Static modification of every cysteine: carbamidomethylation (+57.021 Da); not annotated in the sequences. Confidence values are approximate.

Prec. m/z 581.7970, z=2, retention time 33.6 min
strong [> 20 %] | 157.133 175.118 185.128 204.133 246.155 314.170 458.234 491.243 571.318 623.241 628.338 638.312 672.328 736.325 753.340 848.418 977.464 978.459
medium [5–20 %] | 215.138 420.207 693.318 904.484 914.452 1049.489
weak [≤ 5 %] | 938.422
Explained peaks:
| m/z | ion |
|---|---|
| 175.118 | y1 |
| 246.155 | y2 |
| 623.241 | y5 |
| 736.325 | y6 |
| 978.459 | y8 |
| 1049.489 | y9 |
| 185.128 | b2 |
| 314.170 | b3 |
| 672.328 | y6-CH4SO |
| 914.452 | y8-CH4SO |
| 157.133 | a2 |
What it could be:
1. IAELLM[Oxidation]DDAR (prob. 90%)
Molecular formula: C48H83N13O18S | Theoretical neutral mass: 1161.5700 Da | Mass error: +8.1 ppm | Intensity explained: 58% | Bond coverage: 7 of 9 | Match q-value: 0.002 | Observed mass: 1161.579 Da
Apparently also in the isolation window: ALEGYGIGPER (2+), giving y4 458.234, y5 571.318, y6 628.338, y8 848.418, y9 977.464

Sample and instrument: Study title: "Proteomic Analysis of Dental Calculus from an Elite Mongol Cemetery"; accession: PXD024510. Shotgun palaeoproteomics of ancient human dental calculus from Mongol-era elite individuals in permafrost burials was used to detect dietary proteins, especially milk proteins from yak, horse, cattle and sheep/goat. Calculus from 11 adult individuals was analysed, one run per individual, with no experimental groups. Sample conditions: organism: Homo sapiens; material: dental calculus (archaeological); extract: SP3 protein extraction, trypsin digest. Proteins were cut into peptides with trypsin.